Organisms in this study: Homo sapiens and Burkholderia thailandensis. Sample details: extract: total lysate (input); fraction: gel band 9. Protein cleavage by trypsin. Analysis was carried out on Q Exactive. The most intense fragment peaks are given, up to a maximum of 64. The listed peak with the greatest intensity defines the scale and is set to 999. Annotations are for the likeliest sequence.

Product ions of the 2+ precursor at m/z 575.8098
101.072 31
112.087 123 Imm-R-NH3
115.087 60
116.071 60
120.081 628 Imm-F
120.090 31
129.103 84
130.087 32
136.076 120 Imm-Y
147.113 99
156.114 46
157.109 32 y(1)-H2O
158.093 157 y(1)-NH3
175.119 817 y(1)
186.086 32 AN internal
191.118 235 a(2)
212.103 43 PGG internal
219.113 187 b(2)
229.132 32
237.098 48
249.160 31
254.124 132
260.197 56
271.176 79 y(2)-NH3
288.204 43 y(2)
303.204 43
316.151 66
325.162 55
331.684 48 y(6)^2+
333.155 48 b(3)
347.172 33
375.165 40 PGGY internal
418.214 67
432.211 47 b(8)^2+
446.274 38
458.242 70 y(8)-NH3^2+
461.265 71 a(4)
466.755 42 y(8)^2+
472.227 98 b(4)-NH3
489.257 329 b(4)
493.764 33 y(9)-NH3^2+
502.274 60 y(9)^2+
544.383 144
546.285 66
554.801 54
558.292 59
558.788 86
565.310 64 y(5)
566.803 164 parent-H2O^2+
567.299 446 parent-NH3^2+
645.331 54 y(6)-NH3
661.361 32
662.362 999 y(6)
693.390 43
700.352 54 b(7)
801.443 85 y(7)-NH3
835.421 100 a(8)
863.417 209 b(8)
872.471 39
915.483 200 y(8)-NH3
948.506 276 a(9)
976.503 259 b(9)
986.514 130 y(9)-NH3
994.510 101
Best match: FANRPGGYLR (confident, 99%)
Theoretical neutral mass: 1149.6043 Da; Share of listed intensity explained: 79%; Protein match: Large ribosomal subunit protein bL17 (rplQ, Q2SU54); Species: Burkholderia thailandensis; Order not fixed by the main ion series: none